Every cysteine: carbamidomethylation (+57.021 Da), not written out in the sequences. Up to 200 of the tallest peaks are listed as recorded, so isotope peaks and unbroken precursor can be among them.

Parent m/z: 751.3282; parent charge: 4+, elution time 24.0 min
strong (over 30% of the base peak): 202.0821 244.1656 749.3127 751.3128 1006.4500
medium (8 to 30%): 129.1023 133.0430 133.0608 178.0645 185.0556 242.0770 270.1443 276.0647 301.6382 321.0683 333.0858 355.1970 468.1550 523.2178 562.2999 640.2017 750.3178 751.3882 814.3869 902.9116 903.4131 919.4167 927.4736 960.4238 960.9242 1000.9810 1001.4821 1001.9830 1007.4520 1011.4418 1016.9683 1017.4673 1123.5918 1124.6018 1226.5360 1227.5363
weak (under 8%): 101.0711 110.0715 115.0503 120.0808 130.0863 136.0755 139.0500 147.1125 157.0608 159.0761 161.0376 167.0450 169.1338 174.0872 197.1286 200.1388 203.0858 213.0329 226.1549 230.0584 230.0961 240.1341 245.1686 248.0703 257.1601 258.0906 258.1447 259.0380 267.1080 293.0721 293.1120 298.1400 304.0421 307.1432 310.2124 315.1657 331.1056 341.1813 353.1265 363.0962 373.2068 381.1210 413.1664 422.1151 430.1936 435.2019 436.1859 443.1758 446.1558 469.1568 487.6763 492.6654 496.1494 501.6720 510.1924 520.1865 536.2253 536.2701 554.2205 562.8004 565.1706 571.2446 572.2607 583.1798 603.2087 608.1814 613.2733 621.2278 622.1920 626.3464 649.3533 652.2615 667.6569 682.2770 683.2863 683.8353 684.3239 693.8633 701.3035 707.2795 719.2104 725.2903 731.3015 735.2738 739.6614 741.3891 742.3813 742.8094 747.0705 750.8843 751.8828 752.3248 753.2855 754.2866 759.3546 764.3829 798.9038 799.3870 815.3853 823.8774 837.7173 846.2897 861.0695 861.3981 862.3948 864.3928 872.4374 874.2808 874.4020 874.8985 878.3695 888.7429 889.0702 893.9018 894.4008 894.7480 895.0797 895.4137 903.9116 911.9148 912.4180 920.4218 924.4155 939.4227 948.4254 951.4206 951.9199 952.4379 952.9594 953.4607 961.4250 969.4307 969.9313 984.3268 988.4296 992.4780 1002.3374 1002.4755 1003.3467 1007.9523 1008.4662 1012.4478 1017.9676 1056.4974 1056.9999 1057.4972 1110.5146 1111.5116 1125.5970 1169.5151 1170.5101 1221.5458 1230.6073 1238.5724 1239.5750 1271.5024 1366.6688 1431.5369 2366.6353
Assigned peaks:
- Imm-Q, 101.0711
- Imm-H, 110.0715
- Imm-F, 120.0808
- y1-18, 129.1023
- y1-17, 130.0863
- a1, 133.0430
- y1, 147.1125
- y2-18, 257.1601
- y2-17, 258.1447
- a2, 293.0721
- b2, 321.0683
- b3, 422.1151
- y3, 435.2019
- b8-18^2, 492.6654
- b8^2, 501.6720
- y9^2, 562.2999
- y9^2 isotope, 562.8004
- y4, 572.2607
- b5, 608.1814
- y10^2, 626.3464
- y16^3, 667.6569
- y5, 701.3035
- b6-18, 719.2104
- y12^2, 741.3891
- parent-17^4, 747.0705
- y13^2, 798.9038
- y6, 814.3869
- y6 isotope, 815.3853
- a7, 846.2897
- y21^3, 861.0695
- y21^3 isotope, 861.3981
- y14^2, 872.4374
- b7, 874.2808
- y22^3, 894.7480
- y22^3 isotope, 895.0797
- y22^3 2nd isotope, 895.4137
- y7, 927.4736
- b8-18, 984.3268
- y16^2, 1000.9810
- y16^2 isotope, 1001.4821
- y16^2 2nd isotope, 1001.9830
- b8, 1002.3374
- b8 isotope, 1003.3467
- y17-17^2, 1056.4974
- y17-17^2 isotope, 1056.9999
- y17-17^2 2nd isotope, 1057.4972
- y9, 1123.5918
- y9 isotope, 1124.6018
- y9 2nd isotope, 1125.5970
Ranked matches:
  CCTADEHQPCFDTEKPVLIEHCQK	firm
Modifications: only the fixed ones
Cleavages seen: 16 of 23
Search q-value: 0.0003
Order not fixed by the main ion series: A4-D5, E6-H7, P9-C10, T13-E14, P16-V17, C22-Q23
Another precursor seems to contribute: DCGYSGIPESECK/2 at m/z 751.30, with b2 276.0647, y2 307.1432, b3 333.0858, y3 436.1859, b4 496.1494, y4 523.2178, b5 583.1798, b6 640.2017, y5 652.2615, y6 749.3127, b7 753.2855, y7 862.3948, y8 919.4167, y9 1006.4500, y10 1169.5151, y11 1226.5360

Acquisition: Taxonomy: Xenopus laevis. Recorded for this sample: material: calvaria bone (frontoparietal); time: stage NF60 (metamorphic tadpole). Protease for the digest: trypsin. Acquisition: HCD on Q Exactive HF-X.